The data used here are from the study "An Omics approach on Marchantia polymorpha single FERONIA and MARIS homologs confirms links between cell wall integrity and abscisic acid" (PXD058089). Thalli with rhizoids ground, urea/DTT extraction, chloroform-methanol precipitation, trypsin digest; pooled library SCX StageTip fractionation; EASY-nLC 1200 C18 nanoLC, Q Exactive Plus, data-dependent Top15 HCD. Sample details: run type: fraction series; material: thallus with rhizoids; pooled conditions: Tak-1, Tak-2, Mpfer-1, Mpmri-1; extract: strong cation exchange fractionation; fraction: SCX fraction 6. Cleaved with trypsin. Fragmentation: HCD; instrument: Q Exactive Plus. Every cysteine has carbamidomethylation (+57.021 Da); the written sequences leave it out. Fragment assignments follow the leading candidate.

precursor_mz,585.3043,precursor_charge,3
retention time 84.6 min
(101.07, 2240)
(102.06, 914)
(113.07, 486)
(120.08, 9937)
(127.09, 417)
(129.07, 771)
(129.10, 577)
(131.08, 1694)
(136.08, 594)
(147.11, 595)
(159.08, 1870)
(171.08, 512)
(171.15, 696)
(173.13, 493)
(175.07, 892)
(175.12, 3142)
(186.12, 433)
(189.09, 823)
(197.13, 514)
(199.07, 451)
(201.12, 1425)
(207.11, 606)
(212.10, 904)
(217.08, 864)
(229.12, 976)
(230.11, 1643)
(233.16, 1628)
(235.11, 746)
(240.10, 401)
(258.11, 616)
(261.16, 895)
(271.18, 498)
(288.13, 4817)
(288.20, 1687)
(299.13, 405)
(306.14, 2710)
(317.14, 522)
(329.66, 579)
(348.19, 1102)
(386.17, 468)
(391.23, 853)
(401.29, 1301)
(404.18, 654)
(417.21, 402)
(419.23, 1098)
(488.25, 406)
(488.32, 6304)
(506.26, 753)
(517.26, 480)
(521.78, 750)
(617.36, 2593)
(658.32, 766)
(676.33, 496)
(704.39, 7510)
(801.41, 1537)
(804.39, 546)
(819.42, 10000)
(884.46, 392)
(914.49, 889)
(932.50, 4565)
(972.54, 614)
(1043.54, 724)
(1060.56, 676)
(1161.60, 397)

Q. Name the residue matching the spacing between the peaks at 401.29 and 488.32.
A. Spacing 87.03 -> serine (S), residue mass 87.03.

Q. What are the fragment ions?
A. y1+ +R (175.12); y2+ +L (288.20); y3+ +L (401.29); y4+ +S (488.32); y5+ +E (617.36); y6+ +S (704.39); y7+ +D (819.42); y8+ +L (932.50); y9+ +Q (1060.56); y10+ +T (1161.60); b2+ +AS (159.08); b3+ +F (306.14); b4+ +L (419.23); b5+ +S (506.26); y2-NH3+ (271.18); y7-H2O+ (801.41); y8-H2O+ (914.49); y9-NH3+ (1043.54); y9-H2O++ (521.78); b3-H2O+ (288.13); b5-H2O+ (488.25); b7-H2O+ (676.33); b8-H2O+ (804.39); a2+ (131.08); a4+ (391.23); internal-ST-H2O (171.08); internal-LS-CO (173.13); internal-SS (175.07); internal-ST (189.09); internal-SE-H2O (199.07); internal-LS (201.12); internal-SF-CO (207.11); internal-TQ-H2O (212.10); internal-SE (217.08); internal-LD (229.12); internal-TQ (230.11); internal-FL-CO (233.16); internal-SF (235.11); internal-FL (261.16); internal-STQ-H2O (299.13); internal-STQ (317.14); internal-SFL (348.19); internal-SSTQ (404.18); imm. Q (101.07); imm. E (102.06); imm. F (120.08)

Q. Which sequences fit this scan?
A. ASFLSSTQLDSESLLR
Conf.: 99%

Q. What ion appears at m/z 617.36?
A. The signal at m/z 617.36 corresponds to y5+, namely the last 5 residues (ESLLR), charge 1+.

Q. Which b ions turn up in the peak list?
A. b2, b3, b4 and b5.

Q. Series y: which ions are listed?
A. y1, y2, y3, y4, y5, y6, y7, y8, y9 and y10.

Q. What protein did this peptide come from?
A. glutamate synthase (ferredoxin) (AXG93_3217s1470, A0A176VWF3), residues 560 to 575.